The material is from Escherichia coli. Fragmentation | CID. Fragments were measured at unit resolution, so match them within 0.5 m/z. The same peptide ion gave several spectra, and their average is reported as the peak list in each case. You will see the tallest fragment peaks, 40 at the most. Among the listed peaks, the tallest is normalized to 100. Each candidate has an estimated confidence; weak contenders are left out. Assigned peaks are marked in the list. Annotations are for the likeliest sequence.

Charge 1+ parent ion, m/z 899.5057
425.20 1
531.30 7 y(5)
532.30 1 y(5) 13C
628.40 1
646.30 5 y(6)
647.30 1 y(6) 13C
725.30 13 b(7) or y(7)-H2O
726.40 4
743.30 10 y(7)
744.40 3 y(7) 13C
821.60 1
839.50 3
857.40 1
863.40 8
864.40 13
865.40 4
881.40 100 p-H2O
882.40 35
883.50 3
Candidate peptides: {"RPDGSVIR": "firm, 99%"}
Modifications: none
Molecular formula: C37H66N14O12
Calculated monoisotopic mass: 898.4985 Da
Intensity explained: 66%
Bond coverage: 3 of 7
Taxon: Escherichia coli